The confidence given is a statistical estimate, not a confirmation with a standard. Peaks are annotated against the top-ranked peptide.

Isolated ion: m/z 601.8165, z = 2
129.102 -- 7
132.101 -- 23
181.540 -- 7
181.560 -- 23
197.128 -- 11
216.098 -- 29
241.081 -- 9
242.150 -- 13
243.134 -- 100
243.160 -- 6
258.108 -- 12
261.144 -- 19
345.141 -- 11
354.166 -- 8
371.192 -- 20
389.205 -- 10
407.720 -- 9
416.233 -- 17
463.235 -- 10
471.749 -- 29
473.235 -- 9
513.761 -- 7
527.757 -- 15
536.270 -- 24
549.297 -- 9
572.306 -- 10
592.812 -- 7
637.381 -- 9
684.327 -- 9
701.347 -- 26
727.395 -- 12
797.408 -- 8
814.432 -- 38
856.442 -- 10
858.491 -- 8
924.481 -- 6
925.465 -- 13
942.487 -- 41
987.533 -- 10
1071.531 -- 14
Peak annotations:
| m/z | ion |
|---|---|
| 132.101 | y1 +L |
| 261.144 | y2 +E |
| 389.205 | y3 +Q |
| 858.491 | y7 |
| 987.533 | y8 +E |
| 216.098 | b2 +TN |
| 345.141 | b3 +E |
| 473.235 | b4 +K |
| 572.306 | b5 +V |
| 701.347 | b6 +E |
| 814.432 | b7 +L |
| 407.720 | b7^2+ |
| 942.487 | b8 +Q |
| 471.749 | b8^2+ |
| 1071.531 | b9 +E |
| 536.270 | b9^2+ |
| 243.134 | y2-18 |
| 371.192 | y3-18 |
| 684.327 | b6-17 |
| 797.408 | b7-17 |
| 924.481 | b8-18 |
| 925.465 | b8-17 |
| 463.235 | b8-17^2+ |
| 527.757 | b9-17^2+ |
| 592.812 | precursor-18^2+ |
| 242.150 | int LQ |
| 258.108 | int QE |
Likeliest peptide: TNEKVELQEL (secure, 99%)
Modified residues: none; Formula: C51H87N13O20; Precursor error: -0.5 ppm; Share of listed intensity explained: 80%; Cleavages seen: 8 of 9; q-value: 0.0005; Termini: one end was not made by the enzyme; Order not shown by the fragments: T1-N2

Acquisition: Sample from Mus musculus. Immortalized mouse bone-marrow-derived macrophages were stimulated with hexa-acylated Kdo2-lipid A or tetra-acylated lipid IVa extracellularly, by transfection, or by Pam3CSK4 priming followed by transfection (non-canonical inflammasome stimulation), and profiled by label-free proteomics. These runs are a pilot comparing acyloxyacyl hydrolase (AOAH) knockout and wild-type macrophages under double stimulation with Kdo2-lipid A. Recorded for this sample: strain: immortalized bone-marrow-derived macrophages (iBMDM); material: cells; genotype: AOAH knockout; treatment: Pam3CSK4 priming then transfected Kdo2-lipid A (double stimulation); time: 6 h priming then 24 h transfection. Protein digestion was performed with trypsin. Instrument: LTQ Orbitrap Elite, HCD.